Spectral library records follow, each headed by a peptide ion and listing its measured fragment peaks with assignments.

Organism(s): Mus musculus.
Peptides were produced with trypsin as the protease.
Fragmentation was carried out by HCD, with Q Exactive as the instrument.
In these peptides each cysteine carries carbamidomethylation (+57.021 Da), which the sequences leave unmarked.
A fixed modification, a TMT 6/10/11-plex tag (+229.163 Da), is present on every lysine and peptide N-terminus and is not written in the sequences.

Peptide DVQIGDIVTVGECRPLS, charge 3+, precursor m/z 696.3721
112.087	3	R-NH3 immonium
120.081	12	?
133.043	3	C(cam) immonium
136.075	6	?
173.128	17	?
183.113	6	?
183.149	6	internal PL-CO
201.123	13	y2-H2O
211.144	6	internal PL
212.103	4	?
230.170	21	cleaved tag
248.180	4	?
258.145	3	internal TVG
275.117	3	?
286.139	12	internal IGD
286.665	7	?
296.196	4	?
300.112	10	?
315.259	3	?
316.186	7	y3
317.138	3	internal CR
320.696	4	?
343.207	6	?
343.254	6	?
345.196	9	b1
347.101	3	internal GEC
371.718	3	?
376.275	12	?
416.270	3	a2
429.231	3	internal DIVT
444.265	13	b2
447.312	4	?
461.291	4	?
472.287	3	y4
473.328	14	?
486.175	2	?
490.322	4	?
503.202	7	internal GECR
544.328	3	a3
546.380	2	?
572.323	51	b3
630.328	3	?
632.317	16	y5
657.414	2	a4
685.344	3	?
685.408	11	b4
703.318	3	?
742.428	7	b5
761.359	7	y6
789.465	3	?
818.381	43	y7
846.490	4	?
856.452	3	?
857.455	100	b6
917.449	14	y8
970.538	18	b7
1018.497	25	y9
1037.478	3	?
1049.618	3	?
1069.607	2	b8
1117.565	7	y10
1152.644	5	b9-H2O
1234.738	3	?
1237.747	3	?
Confidence: 99%